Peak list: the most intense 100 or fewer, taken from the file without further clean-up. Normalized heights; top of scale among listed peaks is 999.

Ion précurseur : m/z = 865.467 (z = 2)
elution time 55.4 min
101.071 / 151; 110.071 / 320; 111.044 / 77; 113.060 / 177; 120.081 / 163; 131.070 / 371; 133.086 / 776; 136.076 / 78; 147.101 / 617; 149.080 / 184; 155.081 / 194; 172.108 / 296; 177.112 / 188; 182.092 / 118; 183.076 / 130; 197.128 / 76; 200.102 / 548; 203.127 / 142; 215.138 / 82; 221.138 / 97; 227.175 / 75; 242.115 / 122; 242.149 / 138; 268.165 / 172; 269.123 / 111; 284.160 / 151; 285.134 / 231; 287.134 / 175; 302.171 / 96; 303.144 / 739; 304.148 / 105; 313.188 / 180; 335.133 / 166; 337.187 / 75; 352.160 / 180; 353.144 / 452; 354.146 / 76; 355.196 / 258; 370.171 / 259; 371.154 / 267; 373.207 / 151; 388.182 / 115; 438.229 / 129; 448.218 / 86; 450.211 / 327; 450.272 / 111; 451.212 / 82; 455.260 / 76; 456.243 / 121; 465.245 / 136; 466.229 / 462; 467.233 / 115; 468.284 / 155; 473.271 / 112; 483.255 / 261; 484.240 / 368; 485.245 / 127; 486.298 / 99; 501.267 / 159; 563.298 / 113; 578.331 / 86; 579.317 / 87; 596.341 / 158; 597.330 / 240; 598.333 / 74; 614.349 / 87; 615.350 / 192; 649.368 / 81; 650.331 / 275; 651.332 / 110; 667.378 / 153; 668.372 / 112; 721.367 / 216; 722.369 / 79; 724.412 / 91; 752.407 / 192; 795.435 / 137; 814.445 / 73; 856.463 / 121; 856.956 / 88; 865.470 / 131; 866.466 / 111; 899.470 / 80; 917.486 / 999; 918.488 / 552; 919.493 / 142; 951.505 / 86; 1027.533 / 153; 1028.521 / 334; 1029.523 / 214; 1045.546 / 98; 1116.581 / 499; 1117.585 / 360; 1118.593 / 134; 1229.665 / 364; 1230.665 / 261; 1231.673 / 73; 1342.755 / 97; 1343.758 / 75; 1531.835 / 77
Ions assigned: 303.14 = y2 +HF, 450.21 = y3 +F, 563.30 = y4 +L, 650.33 = y5 +S, 721.37 = y6 +A, 917.49 = y8 +PV, 1045.55 = y9 +Q, 1116.58 = y10 +A, 1229.67 = y11 +L, 1342.76 = y12 +L, 200.10 = b2 +QA, 287.13 = b3 +S, 388.18 = b4 +T, 501.27 = b5 +L, 614.35 = b6 +L, 285.13 = y2-H2O, 899.47 = y8-H2O, 1027.53 = y9-H2O, 1028.52 = y9-NH3, 182.09 = b2-H2O, 183.08 = b2-NH3, 269.12 = b3-H2O, 370.17 = b4-H2O, 371.15 = b4-NH3, 483.26 = b5-H2O, 484.24 = b5-NH3, 596.34 = b6-H2O, 597.33 = b6-NH3, 667.38 = b7-H2O, 795.44 = b8-H2O, 101.07 = a1, 172.11 = a2, 473.27 = a5, 856.46 = parent-H2O++, 865.47 = parent++, 197.13 = internal-PV, 215.14 = internal-TL, 227.18 = internal-LL, 268.17 = internal-PVA, 284.16 = internal-STL-H2O, 302.17 = internal-STL, 313.19 = internal-LAQ, 355.20 = internal-PVAS, 373.21 = internal-ASTL, 468.28 = internal-PVASL, 615.35 = internal-PVASLF, 110.07 = Imm-H, 120.08 = Imm-F, 304.15 = y2 isotope, 451.21 = y3 isotope, 485.25 = b5-NH3 isotope, 598.33 = b6-NH3 isotope, 651.33 = y5 isotope, 722.37 = y6 isotope, 918.49 = y8 isotope, 919.49 = y8 2nd isotope, 1029.52 = y9-NH3 isotope, 1117.59 = y10 isotope, 1118.59 = y10 2nd isotope, 1230.67 = y11 isotope, 1231.67 = y11 2nd isotope, 1343.76 = y12 isotope
Plausible peptides:
1. QASTLLAQPVASLFHF: 0.99
Mods: none
Elemental formula: C81H124N20O22
Share of listed intensity explained: 67%
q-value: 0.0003
Order not shown by the fragments: Q1-A2, P9-V10, H15-F16

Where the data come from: Material from Arabidopsis thaliana was analysed. Conditions of this sample: material: anthers; time: flower stage 12-15; genotype: wild type; extract: anti-FLAG immunoprecipitation. Digestion of the proteins employed trypsin. Precursors were fragmented using HCD; instrument: LTQ.